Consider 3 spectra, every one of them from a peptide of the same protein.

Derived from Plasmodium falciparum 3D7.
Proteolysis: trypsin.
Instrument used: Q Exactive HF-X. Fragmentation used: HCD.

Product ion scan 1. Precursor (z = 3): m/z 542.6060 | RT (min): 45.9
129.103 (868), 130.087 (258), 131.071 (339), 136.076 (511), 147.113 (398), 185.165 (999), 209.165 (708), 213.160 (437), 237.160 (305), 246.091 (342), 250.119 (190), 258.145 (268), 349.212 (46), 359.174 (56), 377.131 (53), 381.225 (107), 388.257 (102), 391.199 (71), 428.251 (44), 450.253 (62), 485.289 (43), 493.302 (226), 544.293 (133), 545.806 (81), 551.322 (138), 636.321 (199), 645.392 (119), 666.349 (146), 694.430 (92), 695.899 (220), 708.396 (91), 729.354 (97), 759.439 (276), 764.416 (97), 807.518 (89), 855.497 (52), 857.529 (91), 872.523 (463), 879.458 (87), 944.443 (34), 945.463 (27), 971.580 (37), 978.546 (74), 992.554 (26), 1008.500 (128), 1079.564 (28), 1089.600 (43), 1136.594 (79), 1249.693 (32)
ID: MNMLKENVDYIQK
Reliability: 99%
Other candidates: none close
Peak labels: {"129.103": "y1-H2O", "136.076": "immonium Y", "147.113": "y1", "246.091": "b2", "258.145": "y2-NH3", "130.087": "y1-NH3", "666.349": "y5", "551.322": "y4", "1008.500": "y8", "388.257": "y3", "729.354": "b6-H2O", "879.458": "y7", "1136.594": "y9", "359.174": "internal NML", "377.131": "b3", "1249.693": "y10"}

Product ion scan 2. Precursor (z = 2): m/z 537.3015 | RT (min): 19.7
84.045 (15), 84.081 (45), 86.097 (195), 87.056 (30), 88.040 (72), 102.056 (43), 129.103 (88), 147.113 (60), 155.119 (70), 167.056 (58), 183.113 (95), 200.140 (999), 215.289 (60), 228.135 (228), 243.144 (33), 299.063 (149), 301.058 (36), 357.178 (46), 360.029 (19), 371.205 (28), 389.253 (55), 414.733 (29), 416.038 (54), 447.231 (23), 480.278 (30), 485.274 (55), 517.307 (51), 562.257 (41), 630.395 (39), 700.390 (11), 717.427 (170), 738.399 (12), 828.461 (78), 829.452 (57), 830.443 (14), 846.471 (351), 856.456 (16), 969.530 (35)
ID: NIESIQNKK
Reliability: 99%
Other candidates: none close
Peak labels: {"200.140": "a2", "846.471": "y7", "228.135": "b2", "86.097": "immonium L/I", "717.427": "y6", "129.103": "y1-H2O", "828.461": "y7-H2O", "147.113": "y1", "389.253": "y3", "517.307": "y4", "357.178": "b3", "84.081": "immonium K-NH3", "102.056": "immonium E", "630.395": "y5", "243.144": "internal NK", "480.278": "y8²⁺", "87.056": "a1", "414.733": "y7-H2O²⁺", "371.205": "internal QNK", "84.045": "immonium E-H2O"}

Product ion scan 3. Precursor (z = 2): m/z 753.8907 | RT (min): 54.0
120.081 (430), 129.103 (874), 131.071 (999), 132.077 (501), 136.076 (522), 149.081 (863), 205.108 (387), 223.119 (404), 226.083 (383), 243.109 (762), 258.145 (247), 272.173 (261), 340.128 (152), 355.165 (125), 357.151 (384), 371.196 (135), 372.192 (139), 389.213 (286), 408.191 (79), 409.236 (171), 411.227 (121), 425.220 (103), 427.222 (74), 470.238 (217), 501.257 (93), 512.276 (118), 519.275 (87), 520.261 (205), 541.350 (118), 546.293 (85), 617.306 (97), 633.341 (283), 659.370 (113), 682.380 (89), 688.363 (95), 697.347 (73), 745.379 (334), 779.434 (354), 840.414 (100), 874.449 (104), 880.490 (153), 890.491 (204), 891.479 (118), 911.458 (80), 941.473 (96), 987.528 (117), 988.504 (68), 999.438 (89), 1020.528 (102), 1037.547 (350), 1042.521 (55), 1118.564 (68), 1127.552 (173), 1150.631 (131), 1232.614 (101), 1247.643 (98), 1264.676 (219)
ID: NQNLFKELMNQK
Reliability: 99%
Other candidates: none close
Peak labels: {"129.103": "y1-H2O", "243.109": "b2", "120.081": "immonium F", "357.151": "b3", "226.083": "b2-NH3", "1037.547": "y8", "745.379": "parent-NH3²⁺", "389.213": "y3", "633.341": "y5", "258.145": "y2-NH3", "1264.676": "y10", "470.238": "b4", "520.261": "y4", "890.491": "y7", "340.128": "b3-NH3", "372.192": "y3-NH3", "1150.631": "y9", "987.528": "b8", "874.449": "b7", "1020.528": "y8-NH3", "1232.614": "b10", "1247.643": "y10-NH3", "617.306": "b5", "688.363": "y11-NH3²⁺", "519.275": "y8²⁺", "1118.564": "b9"}

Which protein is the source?
Merozoite surface protein 9 (MSP9, Q8I5D2).

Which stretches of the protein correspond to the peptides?
NIESIQNKK (134-142), MNMLKENVDYIQK (162-174), NQNLFKELMNQK (175-186).

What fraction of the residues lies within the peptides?
Sequence coverage is 5% (34 of 743 residues).